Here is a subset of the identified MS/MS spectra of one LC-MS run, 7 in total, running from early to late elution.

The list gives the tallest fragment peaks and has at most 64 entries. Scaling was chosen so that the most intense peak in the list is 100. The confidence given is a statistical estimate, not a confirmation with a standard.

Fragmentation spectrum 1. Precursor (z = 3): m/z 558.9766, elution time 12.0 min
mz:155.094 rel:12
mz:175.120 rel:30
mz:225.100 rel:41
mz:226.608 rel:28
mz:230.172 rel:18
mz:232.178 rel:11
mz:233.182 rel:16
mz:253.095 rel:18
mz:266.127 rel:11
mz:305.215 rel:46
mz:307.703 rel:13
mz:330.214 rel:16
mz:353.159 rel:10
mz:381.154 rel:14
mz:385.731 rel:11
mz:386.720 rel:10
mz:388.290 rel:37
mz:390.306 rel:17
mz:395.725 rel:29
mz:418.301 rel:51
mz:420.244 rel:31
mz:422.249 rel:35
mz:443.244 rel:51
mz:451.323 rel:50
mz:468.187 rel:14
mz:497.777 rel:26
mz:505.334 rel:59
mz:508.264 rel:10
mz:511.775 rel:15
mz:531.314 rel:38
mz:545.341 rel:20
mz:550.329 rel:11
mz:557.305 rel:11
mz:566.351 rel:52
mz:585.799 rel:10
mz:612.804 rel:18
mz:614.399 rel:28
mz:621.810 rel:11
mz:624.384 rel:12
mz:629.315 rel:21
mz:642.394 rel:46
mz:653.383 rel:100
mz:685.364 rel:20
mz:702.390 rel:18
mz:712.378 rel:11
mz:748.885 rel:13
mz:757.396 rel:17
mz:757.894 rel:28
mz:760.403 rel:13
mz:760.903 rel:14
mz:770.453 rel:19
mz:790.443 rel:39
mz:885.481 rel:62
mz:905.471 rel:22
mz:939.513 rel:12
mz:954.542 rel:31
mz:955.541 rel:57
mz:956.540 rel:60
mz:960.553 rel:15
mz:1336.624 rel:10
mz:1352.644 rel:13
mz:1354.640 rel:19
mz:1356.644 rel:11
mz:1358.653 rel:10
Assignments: 225.100 (SH internal); 253.095 (DH internal); 266.127 (HQ internal); 305.215 (intact tag); 353.159 (SHQ internal); 381.154 (HQD internal); 385.731 (b4^2); 386.720 (y4-18^2); 390.306 (a1); 395.725 (y4^2); 418.301 (b1); 443.244 (b5^2); 451.323 (y1); 468.187 (SHQD internal); 505.334 (b2); 508.264 (y6-18^2); 511.775 (b6^2); 566.351 (y2); 585.799 (y7^2); 612.804 (b8^2); 614.399 (a3); 624.384 (b3-18); 629.315 (y8^2); 642.394 (b3); 653.383 (y3); 770.453 (b4); 790.443 (y4); 885.481 (b5); 905.471 (y5)
Rank 1: [+304.2071]-ISHQDHSDK[+304.2071], probability 0.99

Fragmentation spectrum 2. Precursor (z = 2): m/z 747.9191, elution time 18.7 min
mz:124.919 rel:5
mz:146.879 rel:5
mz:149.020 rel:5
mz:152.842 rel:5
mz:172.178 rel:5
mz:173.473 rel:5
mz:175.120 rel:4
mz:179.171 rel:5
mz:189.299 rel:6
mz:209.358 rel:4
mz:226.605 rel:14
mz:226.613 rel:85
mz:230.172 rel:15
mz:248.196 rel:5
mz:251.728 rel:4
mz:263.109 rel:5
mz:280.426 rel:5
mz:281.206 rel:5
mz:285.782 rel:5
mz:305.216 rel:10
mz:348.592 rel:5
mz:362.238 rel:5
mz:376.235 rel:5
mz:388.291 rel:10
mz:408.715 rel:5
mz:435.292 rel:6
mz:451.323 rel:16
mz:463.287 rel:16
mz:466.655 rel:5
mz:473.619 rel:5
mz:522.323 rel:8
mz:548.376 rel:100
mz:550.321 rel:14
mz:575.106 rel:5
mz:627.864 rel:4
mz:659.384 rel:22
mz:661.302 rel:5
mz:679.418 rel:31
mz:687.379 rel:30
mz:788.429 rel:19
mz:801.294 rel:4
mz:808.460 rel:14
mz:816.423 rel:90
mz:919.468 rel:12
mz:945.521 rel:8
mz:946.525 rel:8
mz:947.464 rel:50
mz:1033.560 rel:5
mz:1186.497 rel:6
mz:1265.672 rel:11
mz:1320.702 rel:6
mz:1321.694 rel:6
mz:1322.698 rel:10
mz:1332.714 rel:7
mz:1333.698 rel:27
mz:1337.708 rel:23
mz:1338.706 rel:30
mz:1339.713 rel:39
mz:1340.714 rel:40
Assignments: 305.216 (intact tag); 362.238 (b1); 408.715 (b5^2); 435.292 (a2); 451.323 (y1); 463.287 (b2); 522.323 (a3); 548.376 (y2); 550.321 (b3); 659.384 (a4); 679.418 (y3); 687.379 (b4); 788.429 (a5); 808.460 (y4); 816.423 (b5); 919.468 (a6); 945.521 (y5); 946.525 (y5 13C); 947.464 (b6)
Rank 1: [+304.2071]-GTSHEMPK[+304.2071], probability 0.99

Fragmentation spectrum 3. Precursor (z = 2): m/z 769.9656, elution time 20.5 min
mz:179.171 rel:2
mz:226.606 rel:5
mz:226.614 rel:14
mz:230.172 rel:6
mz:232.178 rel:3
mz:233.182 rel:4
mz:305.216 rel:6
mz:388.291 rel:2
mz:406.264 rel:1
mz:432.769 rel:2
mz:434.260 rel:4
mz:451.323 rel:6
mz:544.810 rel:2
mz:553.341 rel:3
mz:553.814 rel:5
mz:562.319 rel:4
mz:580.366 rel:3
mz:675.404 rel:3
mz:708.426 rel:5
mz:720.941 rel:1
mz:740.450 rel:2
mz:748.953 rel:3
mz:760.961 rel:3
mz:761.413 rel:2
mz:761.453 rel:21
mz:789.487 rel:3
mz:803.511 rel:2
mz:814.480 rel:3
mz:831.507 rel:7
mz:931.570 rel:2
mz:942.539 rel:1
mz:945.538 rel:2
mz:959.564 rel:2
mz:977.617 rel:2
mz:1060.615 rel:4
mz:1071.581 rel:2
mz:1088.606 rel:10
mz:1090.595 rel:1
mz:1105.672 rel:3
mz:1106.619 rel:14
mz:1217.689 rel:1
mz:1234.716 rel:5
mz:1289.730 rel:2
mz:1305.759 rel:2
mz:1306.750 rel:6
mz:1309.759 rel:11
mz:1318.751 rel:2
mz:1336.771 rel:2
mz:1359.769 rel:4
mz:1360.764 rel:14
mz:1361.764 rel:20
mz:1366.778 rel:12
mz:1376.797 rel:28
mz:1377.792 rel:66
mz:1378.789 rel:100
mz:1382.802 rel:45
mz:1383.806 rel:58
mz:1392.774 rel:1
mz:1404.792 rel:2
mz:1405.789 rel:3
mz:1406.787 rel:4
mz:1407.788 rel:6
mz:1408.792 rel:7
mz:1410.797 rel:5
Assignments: 305.216 (intact tag); 406.264 (a1); 432.769 (y4^2); 434.260 (b1); 451.323 (y1); 544.810 (b6^2); 553.341 (y6^2); 562.319 (b2); 580.366 (y2); 675.404 (b3); 708.426 (y3); 760.961 (parent-18^2); 761.453 (parent-17^2); 803.511 (a4); 814.480 (b4-17); 831.507 (b4); 931.570 (a5); 942.539 (b5-17); 959.564 (b5); 977.617 (y5); 1060.615 (a6); 1071.581 (b6-17); 1088.606 (b6); 1105.672 (y6)
Rank 1: [+304.2071]-EQLRQEK[+304.2071], probability 0.99

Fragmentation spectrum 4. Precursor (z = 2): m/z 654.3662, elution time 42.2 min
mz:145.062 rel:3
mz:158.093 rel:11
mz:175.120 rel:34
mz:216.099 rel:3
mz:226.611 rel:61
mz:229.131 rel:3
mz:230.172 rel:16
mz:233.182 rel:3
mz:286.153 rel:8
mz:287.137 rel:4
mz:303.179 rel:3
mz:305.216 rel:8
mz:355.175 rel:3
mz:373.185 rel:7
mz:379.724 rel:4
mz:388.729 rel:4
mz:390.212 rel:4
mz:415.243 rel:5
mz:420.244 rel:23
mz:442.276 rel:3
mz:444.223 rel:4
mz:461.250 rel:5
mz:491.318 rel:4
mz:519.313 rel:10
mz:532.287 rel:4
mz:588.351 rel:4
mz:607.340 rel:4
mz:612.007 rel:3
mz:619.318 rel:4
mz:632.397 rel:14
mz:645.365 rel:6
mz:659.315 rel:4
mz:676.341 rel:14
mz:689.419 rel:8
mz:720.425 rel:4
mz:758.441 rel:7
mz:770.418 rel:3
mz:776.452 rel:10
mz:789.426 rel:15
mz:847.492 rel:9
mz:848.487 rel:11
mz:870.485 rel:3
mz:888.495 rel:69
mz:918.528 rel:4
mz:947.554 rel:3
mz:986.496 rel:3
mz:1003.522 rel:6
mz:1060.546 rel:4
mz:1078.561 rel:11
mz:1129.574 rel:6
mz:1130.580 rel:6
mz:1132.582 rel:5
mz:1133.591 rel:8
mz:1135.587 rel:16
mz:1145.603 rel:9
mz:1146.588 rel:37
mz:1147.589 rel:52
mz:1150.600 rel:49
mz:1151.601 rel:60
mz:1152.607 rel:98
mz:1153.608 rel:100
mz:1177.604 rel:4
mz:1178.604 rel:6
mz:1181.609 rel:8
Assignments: 158.093 (y1-17); 175.120 (y1); 216.099 (GSA internal); 229.131 (y2-17); 286.153 (y3-17); 287.137 (GSAA internal); 303.179 (y3); 305.216 (intact tag); 373.185 (y4-17); 390.212 (y4); 420.244 (b1); 444.223 (y5-17); 461.250 (y5); 491.318 (a2); 519.313 (b2); 532.287 (y6); 619.318 (y7); 632.397 (b3); 645.365 (parent-18^2); 659.315 (y8-17); 676.341 (y8); 689.419 (b4); 758.441 (b5-18); 776.452 (b5); 789.426 (y9); 847.492 (b6); 870.485 (y10-18); 888.495 (y10); 918.528 (b7)
Rank 1: [+304.2071]-DVLGSAASGAR, probability 0.90

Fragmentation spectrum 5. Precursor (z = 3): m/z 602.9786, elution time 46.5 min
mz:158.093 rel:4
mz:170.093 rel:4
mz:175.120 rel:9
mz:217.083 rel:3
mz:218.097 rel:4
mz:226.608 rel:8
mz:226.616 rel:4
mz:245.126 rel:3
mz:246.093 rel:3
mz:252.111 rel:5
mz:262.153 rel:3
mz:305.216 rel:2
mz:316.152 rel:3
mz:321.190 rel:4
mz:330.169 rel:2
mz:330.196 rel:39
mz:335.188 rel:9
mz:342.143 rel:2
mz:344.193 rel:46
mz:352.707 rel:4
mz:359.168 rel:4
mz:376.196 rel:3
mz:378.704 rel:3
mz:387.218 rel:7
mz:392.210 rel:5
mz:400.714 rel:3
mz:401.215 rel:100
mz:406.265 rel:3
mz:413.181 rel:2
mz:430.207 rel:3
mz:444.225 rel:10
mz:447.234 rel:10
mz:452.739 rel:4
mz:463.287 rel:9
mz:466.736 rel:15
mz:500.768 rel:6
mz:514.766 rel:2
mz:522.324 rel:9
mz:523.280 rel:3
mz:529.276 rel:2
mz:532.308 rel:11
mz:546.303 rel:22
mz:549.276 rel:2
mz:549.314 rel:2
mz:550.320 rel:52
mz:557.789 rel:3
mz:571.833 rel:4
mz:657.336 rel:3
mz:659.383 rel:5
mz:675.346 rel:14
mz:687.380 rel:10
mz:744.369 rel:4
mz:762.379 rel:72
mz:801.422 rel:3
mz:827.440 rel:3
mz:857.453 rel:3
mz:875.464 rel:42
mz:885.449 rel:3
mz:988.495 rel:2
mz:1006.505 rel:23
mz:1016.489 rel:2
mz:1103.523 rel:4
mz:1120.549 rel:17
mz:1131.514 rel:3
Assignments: 158.093 (y1-17); 175.120 (y1); 217.083 (SE internal); 218.097 (NM-28 internal); 245.126 (y2-17); 246.093 (NM internal); 252.111 (HN internal); 262.153 (y2); 305.216 (intact tag); 316.152 (SEV internal); 330.169 (LSE internal); 335.188 (b4-18^2); 344.193 (b4^2); 359.168 (y3-17); 376.196 (y3); 392.210 (b5-18^2); 401.215 (b5^2); 406.265 (b1); 430.207 (y4-17); 447.234 (y4); 463.287 (b2); 466.736 (b6^2); 514.766 (b7-17^2); 522.324 (a3); 523.280 (b7^2); 529.276 (y5-17); 532.308 (b3-18); 546.303 (y5); 550.320 (b3); 557.789 (b8-18^2); 657.336 (y6-18); 659.383 (a4); 675.346 (y6); 687.380 (b4); 744.369 (y7-18); 762.379 (y7); 801.422 (b5); 857.453 (y8-18); 875.464 (y8); 988.495 (y9-18); 1006.505 (y9); 1103.523 (y10-17); 1120.549 (y10)
Rank 1: [+304.2071]-TGSHNMLSEVANSR, probability 0.99

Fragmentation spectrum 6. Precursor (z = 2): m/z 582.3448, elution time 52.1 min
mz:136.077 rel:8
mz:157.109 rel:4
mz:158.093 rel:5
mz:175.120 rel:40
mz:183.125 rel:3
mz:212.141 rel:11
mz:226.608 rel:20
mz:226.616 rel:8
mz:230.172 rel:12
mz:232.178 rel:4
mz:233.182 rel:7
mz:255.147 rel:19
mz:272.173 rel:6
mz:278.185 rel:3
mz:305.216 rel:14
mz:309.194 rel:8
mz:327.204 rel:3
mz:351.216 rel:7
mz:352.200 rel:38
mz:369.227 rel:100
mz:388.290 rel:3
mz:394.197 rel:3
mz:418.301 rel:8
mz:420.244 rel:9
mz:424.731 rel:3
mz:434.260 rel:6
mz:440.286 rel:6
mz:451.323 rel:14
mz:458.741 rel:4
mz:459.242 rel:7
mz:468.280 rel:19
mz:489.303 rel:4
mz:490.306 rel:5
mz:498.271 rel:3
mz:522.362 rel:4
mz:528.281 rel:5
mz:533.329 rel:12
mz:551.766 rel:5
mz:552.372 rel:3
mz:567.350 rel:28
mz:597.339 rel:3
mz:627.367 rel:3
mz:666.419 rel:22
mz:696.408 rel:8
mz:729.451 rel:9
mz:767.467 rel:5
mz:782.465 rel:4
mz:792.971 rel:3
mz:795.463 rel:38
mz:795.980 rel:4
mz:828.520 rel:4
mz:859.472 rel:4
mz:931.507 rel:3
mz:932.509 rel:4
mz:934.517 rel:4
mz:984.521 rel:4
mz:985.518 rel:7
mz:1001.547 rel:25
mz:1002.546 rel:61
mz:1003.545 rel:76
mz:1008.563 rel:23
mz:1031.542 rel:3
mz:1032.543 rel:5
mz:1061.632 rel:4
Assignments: 136.077 (imm Y); 157.109 (y1-18); 158.093 (y1-17); 175.120 (y1); 255.147 (y2-17); 272.173 (y2); 305.216 (intact tag); 351.216 (y3-18); 352.200 (y3-17); 369.227 (y3); 440.286 (a1); 468.280 (b1); 498.271 (y4); 567.350 (b2); 597.339 (y5); 666.419 (b3); 696.408 (y6); 767.467 (a4); 795.463 (b4)
Rank 1: [+304.2071]-YVVEPPR, probability 0.99

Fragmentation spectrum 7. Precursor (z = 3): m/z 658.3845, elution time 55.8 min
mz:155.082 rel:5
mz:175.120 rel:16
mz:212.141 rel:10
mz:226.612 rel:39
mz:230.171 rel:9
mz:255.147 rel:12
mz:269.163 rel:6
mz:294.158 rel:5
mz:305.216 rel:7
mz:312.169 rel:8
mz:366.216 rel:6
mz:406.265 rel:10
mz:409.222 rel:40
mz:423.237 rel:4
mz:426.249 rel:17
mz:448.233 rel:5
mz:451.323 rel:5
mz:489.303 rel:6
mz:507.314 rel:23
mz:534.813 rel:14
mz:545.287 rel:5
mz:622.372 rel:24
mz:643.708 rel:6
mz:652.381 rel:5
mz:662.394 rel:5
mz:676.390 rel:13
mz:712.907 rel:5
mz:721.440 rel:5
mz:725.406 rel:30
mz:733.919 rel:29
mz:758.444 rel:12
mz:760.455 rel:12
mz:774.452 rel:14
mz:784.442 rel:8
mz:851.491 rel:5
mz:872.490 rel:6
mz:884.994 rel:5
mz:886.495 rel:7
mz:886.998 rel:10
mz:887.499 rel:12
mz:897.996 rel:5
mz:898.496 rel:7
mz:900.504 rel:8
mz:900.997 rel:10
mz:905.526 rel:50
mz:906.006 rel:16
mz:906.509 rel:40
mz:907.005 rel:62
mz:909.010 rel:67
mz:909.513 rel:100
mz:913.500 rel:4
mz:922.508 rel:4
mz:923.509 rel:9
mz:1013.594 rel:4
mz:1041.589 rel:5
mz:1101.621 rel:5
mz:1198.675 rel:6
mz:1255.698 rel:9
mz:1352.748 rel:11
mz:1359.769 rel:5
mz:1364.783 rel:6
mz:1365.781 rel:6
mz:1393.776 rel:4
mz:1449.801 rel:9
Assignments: 155.082 (PG internal); 175.120 (y1); 255.147 (y2-17); 305.216 (intact tag); 312.169 (y3-17); 406.265 (b1); 409.222 (y4-17); 426.249 (y4); 489.303 (b2-18); 507.314 (b2); 534.813 (b8^2); 622.372 (y6); 652.381 (parent-18^3); 676.390 (b11^2); 721.440 (y7); 725.406 (y15-17^2); 733.919 (y15^2); 758.444 (b5); 774.452 (b13^2); 784.442 (y16^2); 851.491 (b15^2); 905.526 (y9); 1101.621 (y11-17); 1198.675 (y12-17); 1255.698 (y13-17); 1352.748 (y14-17); 1449.801 (y15-17)
Rank 1: [+304.2071]-TTPPGPGRPSVPVPGPR, probability 0.99

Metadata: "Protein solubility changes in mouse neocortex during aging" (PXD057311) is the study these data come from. Organism(s): Mus musculus. The sample: run type: fraction series; material: neocortex; fraction: basic pH fraction 64. The proteins had been digested by trypsin. The mass spectrometer used was Orbitrap Exploris 480, with HCD as the fragmentation method.